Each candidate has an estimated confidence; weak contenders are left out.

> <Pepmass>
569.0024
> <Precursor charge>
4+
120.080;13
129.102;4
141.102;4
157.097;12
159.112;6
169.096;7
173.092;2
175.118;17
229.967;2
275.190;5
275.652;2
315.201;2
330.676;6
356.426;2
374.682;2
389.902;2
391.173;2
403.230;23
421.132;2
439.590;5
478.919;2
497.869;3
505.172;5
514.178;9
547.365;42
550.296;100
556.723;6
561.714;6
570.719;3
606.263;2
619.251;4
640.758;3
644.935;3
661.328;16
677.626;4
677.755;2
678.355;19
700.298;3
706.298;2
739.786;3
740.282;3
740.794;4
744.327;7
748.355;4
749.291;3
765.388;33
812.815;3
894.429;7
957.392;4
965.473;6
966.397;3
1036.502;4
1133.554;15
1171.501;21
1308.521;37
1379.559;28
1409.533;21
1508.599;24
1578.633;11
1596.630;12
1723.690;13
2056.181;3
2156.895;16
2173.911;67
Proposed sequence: VGSVDAEEDSIPAAESQFEVR and a calcium ion in place of two protons (+37.947 Da), position not fixed by the fragments
Probability correct: 90%
Observed mass: 2271.980 Da
Peak annotations:
m/z 120.080: Imm-F
m/z 129.102: a2
m/z 141.102: internal PA-CO
m/z 157.097: b2
m/z 169.096: internal PA
m/z 175.118: y1
m/z 275.652: y4^2
m/z 330.676: y5-H2O^2
m/z 374.682: y6-NH3^2
m/z 403.230: y3
m/z 550.296: y4
m/z 661.328: y5-NH3
m/z 678.355: y5
m/z 748.355: y6-NH3
m/z 765.388: y6
m/z 894.429: y7
m/z 957.392: y17-NH3^2
m/z 965.473: y8
m/z 1036.502: y9
m/z 1133.554: y10
m/z 1308.521: b13
m/z 1379.559: b14
m/z 1508.599: b15
m/z 1723.690: b17
m/z 2156.895: y20-NH3
m/z 2173.911: y20

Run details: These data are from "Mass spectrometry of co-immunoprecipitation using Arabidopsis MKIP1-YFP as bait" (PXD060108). Derived from Arabidopsis thaliana. Recorded for this sample: strain: Col-0; extract: anti-YFP co-immunoprecipitate. The enzyme used for digestion was trypsin. Measured on Q Exactive. Peaks come from MaxQuant's processed lists, in which most multiply charged fragments are given as 1+.